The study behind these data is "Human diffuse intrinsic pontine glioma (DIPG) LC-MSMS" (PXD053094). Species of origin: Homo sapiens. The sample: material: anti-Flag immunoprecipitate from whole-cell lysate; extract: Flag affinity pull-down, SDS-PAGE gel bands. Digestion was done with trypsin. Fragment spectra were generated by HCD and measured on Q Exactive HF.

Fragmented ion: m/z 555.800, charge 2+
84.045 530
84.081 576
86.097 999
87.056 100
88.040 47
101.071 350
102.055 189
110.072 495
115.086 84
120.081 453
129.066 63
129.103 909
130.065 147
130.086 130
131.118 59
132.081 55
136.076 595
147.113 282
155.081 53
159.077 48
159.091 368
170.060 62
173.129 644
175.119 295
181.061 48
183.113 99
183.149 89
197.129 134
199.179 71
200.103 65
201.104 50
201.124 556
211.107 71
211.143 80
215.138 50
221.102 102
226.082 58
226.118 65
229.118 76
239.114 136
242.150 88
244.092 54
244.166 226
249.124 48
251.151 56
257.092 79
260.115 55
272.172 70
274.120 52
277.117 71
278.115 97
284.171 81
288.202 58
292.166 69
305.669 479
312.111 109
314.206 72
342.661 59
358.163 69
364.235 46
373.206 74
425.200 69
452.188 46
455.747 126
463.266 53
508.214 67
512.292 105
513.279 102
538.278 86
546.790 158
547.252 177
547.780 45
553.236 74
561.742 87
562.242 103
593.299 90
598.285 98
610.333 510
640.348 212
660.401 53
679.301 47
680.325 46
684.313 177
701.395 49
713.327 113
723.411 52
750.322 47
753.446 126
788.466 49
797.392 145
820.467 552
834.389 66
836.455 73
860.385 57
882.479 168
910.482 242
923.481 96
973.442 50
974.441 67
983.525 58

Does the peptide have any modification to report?
Yes, namely propionamide on C6.

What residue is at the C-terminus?
Lysine (K).

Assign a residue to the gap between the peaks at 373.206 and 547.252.
Gap of 174.046 observed, consistent with residue mass 174.046 for cysteine (C) with propionamide.

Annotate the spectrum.
84.05 imm(E-H2O), 84.08 imm(K-NH3), 86.10 imm(L/I), 102.06 imm(E), 110.07 imm(H), 129.10 y1-H2O, 130.09 y1-NH3, 147.11 y1, 173.13 a2, 183.11 b2-H2O, 201.12 b2, 314.21 b3, 342.66 y5^2, 364.24 int LIH, 373.21 y3, 425.20 int IHC(+71.04), 455.75 y7^2, 538.28 int LIHC(+71.04), 546.79 precursor-H2O^2, 547.25 y4, 684.31 y5, 797.39 y6, 910.48 y7

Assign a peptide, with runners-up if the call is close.
TVLIHC(+71.04)PEK
P(correct): 90%

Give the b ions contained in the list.
b2 and b3.

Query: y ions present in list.
y1, y3, y4, y5, y6 and y7.

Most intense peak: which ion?
Identity of m/z 86.097: imm(L/I) - the immonium ion of leucine or isoleucine.